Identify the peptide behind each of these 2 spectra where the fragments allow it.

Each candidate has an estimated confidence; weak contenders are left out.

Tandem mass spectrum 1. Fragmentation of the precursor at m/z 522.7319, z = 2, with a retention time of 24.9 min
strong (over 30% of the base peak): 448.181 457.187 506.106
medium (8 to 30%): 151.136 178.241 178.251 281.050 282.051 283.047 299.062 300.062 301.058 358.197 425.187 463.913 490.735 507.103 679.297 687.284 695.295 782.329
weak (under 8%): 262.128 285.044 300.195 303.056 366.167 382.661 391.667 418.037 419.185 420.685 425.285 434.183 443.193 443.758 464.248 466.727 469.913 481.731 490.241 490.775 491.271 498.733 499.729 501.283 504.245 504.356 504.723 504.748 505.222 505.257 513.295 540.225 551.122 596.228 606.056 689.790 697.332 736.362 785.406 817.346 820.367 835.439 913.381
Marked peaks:
y7 820.367
b5 596.228
b6 695.295
b7 782.329
b7^2 391.667
b8 913.381
b8^2 457.187
b7-18^2 382.661
b8-18^2 448.181
p-64^2 490.735
Top hit: SHHSM[Oxidation]VSML - likely

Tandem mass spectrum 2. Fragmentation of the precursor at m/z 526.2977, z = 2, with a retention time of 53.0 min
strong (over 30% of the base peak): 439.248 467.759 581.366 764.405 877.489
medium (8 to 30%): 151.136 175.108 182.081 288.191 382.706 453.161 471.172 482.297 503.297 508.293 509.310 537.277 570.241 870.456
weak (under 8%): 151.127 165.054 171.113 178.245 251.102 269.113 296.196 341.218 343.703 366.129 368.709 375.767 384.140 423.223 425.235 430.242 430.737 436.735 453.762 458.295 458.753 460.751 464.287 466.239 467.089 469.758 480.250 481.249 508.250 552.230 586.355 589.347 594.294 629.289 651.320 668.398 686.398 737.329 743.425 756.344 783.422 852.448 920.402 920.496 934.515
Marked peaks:
y2 175.108
y3 288.191
y5 458.295
y7 586.355
b4 466.239
b5 537.277
b6 594.294
b7 651.320
b8 764.405
b8^2 382.706
b9 877.489
b9^2 439.248
b10 934.515
b10^2 467.759
b9-18^2 430.242
b9-17^2 430.737
b10-18^2 458.753
GI internal 171.113
GGII internal 341.218
Top hit: HQSLAGGIIGV - near certain
Mass error: -1.3 ppm; Share of listed intensity explained: 59%; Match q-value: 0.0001

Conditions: Organism(s): Homo sapiens. The sample: material: CD34-enriched hematopoietic progenitor cells from mobilized blood; clinical group: benign (no hematological malignancy); extract: HLA class I peptides (W6/32 immunoaffinity); method: nano-LC-MS/MS, Orbitrap Fusion Lumos, CID, positive. Enzyme field: none; sample not digested. Fragmentation was carried out by CID.